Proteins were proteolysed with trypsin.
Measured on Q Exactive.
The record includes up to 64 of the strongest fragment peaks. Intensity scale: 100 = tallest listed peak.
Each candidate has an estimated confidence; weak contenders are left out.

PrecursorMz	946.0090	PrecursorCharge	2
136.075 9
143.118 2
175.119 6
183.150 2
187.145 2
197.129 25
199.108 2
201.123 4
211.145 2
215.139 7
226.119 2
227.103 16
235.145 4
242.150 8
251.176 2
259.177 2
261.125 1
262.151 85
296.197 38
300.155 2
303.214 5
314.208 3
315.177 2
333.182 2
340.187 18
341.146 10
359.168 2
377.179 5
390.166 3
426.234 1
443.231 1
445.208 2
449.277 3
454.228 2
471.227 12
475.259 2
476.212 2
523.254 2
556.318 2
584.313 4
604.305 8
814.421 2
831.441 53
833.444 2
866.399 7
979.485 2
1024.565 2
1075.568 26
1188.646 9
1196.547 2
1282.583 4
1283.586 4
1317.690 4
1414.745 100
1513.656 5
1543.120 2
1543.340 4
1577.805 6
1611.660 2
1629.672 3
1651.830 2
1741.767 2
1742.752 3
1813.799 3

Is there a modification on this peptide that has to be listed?
Yes. What should be reported: deamidation on N14.

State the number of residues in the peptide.
The peptide has 16 residues.

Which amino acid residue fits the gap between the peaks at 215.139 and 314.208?
The gap is 99.069, which matches valine (V), residue mass 99.068.

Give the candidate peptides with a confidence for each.
ITVYPEIMIPLIMN(deam)SR
Est. probability: 0.99

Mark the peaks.
136.075	immonium Y
175.119	y1
183.150	int(IP-CO)
187.145	a2
197.129	b2-H2O
199.108	int(PE-CO)
201.123	int(TV)
211.145	int(IP)
215.139	b2
227.103	int(PE)
261.125	int(YP)
262.151	y2
296.197	b3-H2O
314.208	b3
340.187	int(PEI)
359.168	y3-H2O
377.179	y3
390.166	int(YPE)
471.227	int(PEIM)
556.318	b5-H2O
584.313	int(PEIMI)
814.421	y7-NH3
831.441	y7
1075.568	y9
1188.646	y10
1317.690	y11
1414.745	y12
1577.805	y13